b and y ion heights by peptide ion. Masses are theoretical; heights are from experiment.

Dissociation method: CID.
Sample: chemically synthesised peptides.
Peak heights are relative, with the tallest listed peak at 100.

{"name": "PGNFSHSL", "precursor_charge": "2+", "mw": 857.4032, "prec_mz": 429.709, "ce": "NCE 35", "mz": [132.1019, 155.0815, 219.1339, 269.1244, 295.6503, 320.6455, 352.6718, 356.1928, 364.1616, 416.1928, 443.2249, 503.2249, 590.2933, 640.2838, 704.3362, 727.3158, 761.3577], "intensity": [6, 15, 33, 21, 1, 47, 2, 18, 100, 12, 20, 12, 18, 47, 32, 5, 38], "ion": ["y1", "b2", "y2", "b3", "y5^2", "b6^2", "y6^2", "y3", "b7^2", "b4", "y4", "b5", "y5", "b6", "y6", "b7", "y7"]}

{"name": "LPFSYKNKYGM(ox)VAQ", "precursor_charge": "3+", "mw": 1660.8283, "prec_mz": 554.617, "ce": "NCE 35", "mz": [211.1441, 218.1135, 358.2125, 489.7740, 521.2388, 527.7711, 571.3057, 608.3079, 609.3028, 652.8188, 673.3341, 722.8683, 726.3530, 736.4028, 758.3868, 774.8794], "intensity": [3, 2, 2, 6, 3, 26, 3, 1, 1, 9, 2, 19, 42, 2, 100, 29], "ion": ["b2", "y2", "b3", "b8^2", "y5", "y9^2", "b9^2", "b5", "y10^2", "y11^2", "b11^2", "b12^2", "y12^2", "b6", "b13^2", "y13^2"]}

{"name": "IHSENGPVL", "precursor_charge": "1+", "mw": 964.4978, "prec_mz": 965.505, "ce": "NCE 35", "mz": [328.2231, 338.1823, 385.2445, 467.2249, 499.2875, 581.2678, 628.3301, 638.2892, 715.3621, 735.3420, 834.4105, 852.4210], "intensity": [4, 2, 3, 7, 7, 18, 5, 24, 30, 3, 100, 19], "ion": ["y3", "b3", "y4", "b4", "y5", "b5", "y6", "b6", "y7", "b7", "b8", "y8"]}

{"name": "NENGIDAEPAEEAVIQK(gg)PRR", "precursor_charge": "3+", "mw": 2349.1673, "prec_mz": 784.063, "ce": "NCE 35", "mz": [244.0928, 358.1357, 399.7383, 415.1572, 456.2803, 505.8145, 528.2413, 541.3331, 643.2682, 670.4107, 705.8942, 714.3053, 754.4206, 818.9419, 843.3479, 854.4604, 911.5533, 961.9581, 968.5160, 997.0267, 1011.4378, 1054.0482, 1118.5695], "intensity": [7, 4, 2, 6, 2, 2, 11, 3, 6, 6, 3, 4, 44, 25, 2, 35, 100, 3, 18, 37, 1, 89, 1], "ion": ["b2", "b3", "y5^2", "b4", "y6^2", "y7^2", "b5", "y8^2", "b6", "y4", "y11^2", "b7", "y12^2", "y13^2", "b8", "y14^2", "y6", "b17^2", "y16^2", "y17^2", "b10", "y18^2", "y19^2"]}

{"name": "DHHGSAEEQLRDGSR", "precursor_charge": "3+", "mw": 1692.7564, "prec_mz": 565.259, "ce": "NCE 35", "mz": [253.0931, 319.1725, 390.1520, 416.2252, 534.2055, 545.2678, 580.7864, 624.3024, 630.7894, 652.8131, 688.3029, 703.3846, 716.8137, 721.3426, 734.2852], "intensity": [35, 13, 7, 7, 4, 5, 4, 9, 2, 100, 13, 2, 4, 100, 2], "ion": ["b2", "y3", "b3", "y7^2", "b5", "y9^2", "y10^2", "y11^2", "b11^2", "y12^2", "b12^2", "y6", "b13^2", "y13^2", "b7"]}

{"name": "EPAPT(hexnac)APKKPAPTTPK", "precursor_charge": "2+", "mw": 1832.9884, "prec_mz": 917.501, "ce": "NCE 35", "mz": [298.1397, 345.2133, 420.2529, 543.3137, 568.3453, 694.8746, 711.4036, 745.3985, 768.9352, 795.9223, 804.4538, 839.4985, 844.4487, 852.9802, 995.5044, 1064.6462, 1123.5994, 1135.6833, 1291.6892, 1388.7421, 1536.8632, 1590.8374], "intensity": [1, 1, 1, 13, 1, 6, 18, 2, 33, 3, 43, 11, 9, 100, 1, 31, 3, 8, 6, 2, 5, 2], "ion": ["b3", "y3", "y8^2", "y5", "y11^2", "b12^2", "y7", "b13^2", "y13^2", "b14^2", "y14^2", "y8", "b15^2", "y15^2", "b8", "y10", "b9", "y11", "b11", "b12", "y13", "b14"]}

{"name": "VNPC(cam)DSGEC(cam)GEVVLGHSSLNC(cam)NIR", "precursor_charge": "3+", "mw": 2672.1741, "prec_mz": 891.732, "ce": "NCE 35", "mz": [859.3251, 1000.9675, 1044.4835, 1101.9969, 1230.5387], "intensity": [25, 17, 25, 25, 100], "ion": ["b8", "y18^2", "y19^2", "y20^2", "y22^2"]}